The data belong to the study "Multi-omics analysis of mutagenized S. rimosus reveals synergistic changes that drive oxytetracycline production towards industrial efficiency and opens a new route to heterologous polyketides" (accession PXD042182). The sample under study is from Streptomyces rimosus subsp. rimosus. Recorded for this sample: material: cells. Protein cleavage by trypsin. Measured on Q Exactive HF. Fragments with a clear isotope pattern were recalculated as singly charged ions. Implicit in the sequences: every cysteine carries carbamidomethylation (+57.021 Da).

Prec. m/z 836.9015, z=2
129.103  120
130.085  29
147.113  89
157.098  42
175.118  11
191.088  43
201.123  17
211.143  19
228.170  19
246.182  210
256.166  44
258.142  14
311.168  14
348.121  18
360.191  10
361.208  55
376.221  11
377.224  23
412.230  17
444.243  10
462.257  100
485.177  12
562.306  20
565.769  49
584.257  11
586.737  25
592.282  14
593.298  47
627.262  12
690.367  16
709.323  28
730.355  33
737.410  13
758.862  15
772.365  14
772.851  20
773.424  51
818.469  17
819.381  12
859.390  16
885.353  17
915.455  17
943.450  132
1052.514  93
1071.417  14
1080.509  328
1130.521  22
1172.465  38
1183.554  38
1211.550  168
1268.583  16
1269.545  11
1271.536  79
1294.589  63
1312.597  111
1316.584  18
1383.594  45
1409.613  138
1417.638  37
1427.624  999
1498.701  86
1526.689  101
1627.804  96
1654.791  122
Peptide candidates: {"GVVTADRDEHMTDVK": 0.99}
Modifications: none
Molecular formula: C68H113N21O26S
Error: -0.1 ppm
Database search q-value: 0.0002
Protein match: NAD-dependent malic enzyme (SRIMR7_13035, A0ABY3YYS3)
Stretches of unproven order: G1-V2, A5-D6, R7-E9
Fragment matches:
* 1427.624 = b13
* 1080.509 = b10
* 246.182 = y2
* 1211.550 = b11
* 1409.613 = b13-H2O
* 943.450 = b9
* 129.103 = a2
* 1312.597 = b12
* 1526.689 = b14
* 462.257 = y4
* 1052.514 = a10
* 147.113 = y1
* 1498.701 = y13-H2O
* 1294.589 = b12-H2O
* 361.208 = y3
* 565.769 = y9(2+)
* 593.298 = y5
* 256.166 = b3
* 157.098 = b2
* 1183.554 = a11
* 1417.638 = y12
* 730.355 = y6
* 130.085 = y1-NH3
* 709.323 = y12(2+)
* 1130.521 = y9
* 228.170 = a3
* 348.121 = internal MTD
* 1316.584 = y11
* 201.123 = internal VT
* 915.455 = a9
* 758.862 = y13(2+)
* 444.243 = y4-H2O